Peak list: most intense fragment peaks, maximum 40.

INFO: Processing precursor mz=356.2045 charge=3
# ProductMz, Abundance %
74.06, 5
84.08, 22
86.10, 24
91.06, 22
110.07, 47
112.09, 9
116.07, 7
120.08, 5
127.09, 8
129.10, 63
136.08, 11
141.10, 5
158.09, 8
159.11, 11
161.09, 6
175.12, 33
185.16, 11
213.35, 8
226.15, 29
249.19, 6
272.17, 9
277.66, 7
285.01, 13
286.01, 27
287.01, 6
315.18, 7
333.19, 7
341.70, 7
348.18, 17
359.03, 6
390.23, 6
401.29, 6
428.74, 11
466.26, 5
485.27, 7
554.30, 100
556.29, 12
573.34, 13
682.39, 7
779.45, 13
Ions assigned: y(1) +R at 175.12; y(2) +P at 272.17; y(5) +PAN at 554.30; y(5)^2+ at 277.66; y(6) +K at 682.39; y(6)^2+ at 341.70; y(7) +P at 779.45; y(7)^2+ at 390.23; y(1)-NH3 at 158.09; y(6)-NH3^2+ at 333.19; a(2) at 159.11; T immonium at 74.06; K-NH3 immonium at 84.08; R-NH3 immonium at 112.09
First choice: VSTPKPANPR (confidence 99%)
Modified residues: none
Monoisotopic mass: 1065.5931 Da
Matched intensity: 39%
Bond coverage: 5 of 9
From protein: FHA domain-containing protein (DPMN_065973, A0A9D3YWY0)
Protein positions: 275-284
Measured neutral mass: 1065.592 Da

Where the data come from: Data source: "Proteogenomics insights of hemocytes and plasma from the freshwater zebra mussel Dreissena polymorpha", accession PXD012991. Sample: Dreissena polymorpha. The protease used was trypsin. Note that the instrument was Q Exactive.